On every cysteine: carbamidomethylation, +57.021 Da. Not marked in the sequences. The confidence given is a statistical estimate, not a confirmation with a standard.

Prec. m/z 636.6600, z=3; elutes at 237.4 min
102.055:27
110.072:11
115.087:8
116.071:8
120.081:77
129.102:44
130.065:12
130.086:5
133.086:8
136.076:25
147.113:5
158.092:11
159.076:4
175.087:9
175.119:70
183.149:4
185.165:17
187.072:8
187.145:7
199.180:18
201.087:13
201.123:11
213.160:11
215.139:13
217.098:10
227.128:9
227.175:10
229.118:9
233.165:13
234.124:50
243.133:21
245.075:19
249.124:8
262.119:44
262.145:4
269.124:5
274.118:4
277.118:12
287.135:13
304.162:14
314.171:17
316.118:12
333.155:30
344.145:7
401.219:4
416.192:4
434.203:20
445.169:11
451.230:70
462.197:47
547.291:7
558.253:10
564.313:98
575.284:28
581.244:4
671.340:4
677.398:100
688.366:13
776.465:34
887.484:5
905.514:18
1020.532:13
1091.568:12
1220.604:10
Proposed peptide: NFAEIIEADEVLLFER [0.80]; else NFAQ(+0.98)IIEADEVLLFER [0.10]
Another sequence also explains some of the peaks.
Measured neutral mass: 1906.958 Da
Peak labels, taking the likeliest candidate: imm. E = 102.06; imm. F = 120.08; y1-NH3 = 158.09; AD-CO internal = 159.08; y1 = 175.12; VL-CO internal = 185.17; AD internal = 187.07; II-CO internal = 199.18; AE internal = 201.09; EV-CO internal = 201.12; VL internal = 213.16; EI-CO internal = 215.14; II internal = 227.18; EV internal = 229.12; a2 = 234.12; EI internal = 243.13; DE internal = 245.08; FE-CO internal = 249.12; b2 = 262.12; FE internal = 277.12; y2-NH3 = 287.14; y2 = 304.16; AEI internal = 314.17; b3 = 333.16; DEV internal = 344.15; y3-NH3 = 434.20; b4-NH3 = 445.17; y3 = 451.23; b4 = 462.20; y4-NH3 = 547.29; b5-NH3 = 558.25; y4 = 564.31; b5 = 575.28; b6-NH3 = 671.34; y5 = 677.40; b6 = 688.37; y6 = 776.47; y7 = 905.51; y8 = 1020.53; y9 = 1091.57; y10 = 1220.60

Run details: Sample species: Homo sapiens. Recorded for this sample: material: primary fibroblasts; treatment: untreated control; extract: cytoplasmic fraction; method: LC-MS/MS data-dependent, Q Exactive, label-free. Proteins were proteolysed with trypsin. Spectra were acquired by HCD fragmentation.